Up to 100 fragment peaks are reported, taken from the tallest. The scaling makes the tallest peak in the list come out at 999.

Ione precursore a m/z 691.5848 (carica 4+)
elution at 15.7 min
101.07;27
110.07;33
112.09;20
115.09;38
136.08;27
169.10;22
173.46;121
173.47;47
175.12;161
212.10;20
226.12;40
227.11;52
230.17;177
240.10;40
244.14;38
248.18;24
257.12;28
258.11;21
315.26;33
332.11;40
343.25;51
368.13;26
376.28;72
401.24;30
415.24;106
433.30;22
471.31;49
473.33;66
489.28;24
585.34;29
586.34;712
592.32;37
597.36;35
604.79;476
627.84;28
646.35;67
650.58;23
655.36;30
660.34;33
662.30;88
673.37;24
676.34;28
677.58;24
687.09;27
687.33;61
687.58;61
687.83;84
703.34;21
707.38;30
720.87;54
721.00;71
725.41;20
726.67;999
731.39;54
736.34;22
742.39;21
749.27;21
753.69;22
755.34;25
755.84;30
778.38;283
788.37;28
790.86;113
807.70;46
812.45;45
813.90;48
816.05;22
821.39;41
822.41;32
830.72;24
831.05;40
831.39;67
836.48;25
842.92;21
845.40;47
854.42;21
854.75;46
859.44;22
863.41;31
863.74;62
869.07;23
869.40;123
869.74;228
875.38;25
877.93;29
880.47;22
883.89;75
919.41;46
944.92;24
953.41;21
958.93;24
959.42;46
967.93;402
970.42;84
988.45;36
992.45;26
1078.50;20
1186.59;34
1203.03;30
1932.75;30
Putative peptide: unassigned
Measured neutral mass: 2762.310 Da

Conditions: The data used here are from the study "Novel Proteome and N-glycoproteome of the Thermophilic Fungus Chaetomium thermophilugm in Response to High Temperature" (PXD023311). Organism of origin: Thermochaetoides thermophila. Experimental condition: strain: CGMCC 3.17990; material: mycelium; medium: CCM medium; time: 3 days growth; temperature: 30, 50 and 55 °C mixed in one TMT set; fraction: 1. Proteolysis: trypsin. Acquisition details: instrument Q Exactive Plus, fragmentation HCD.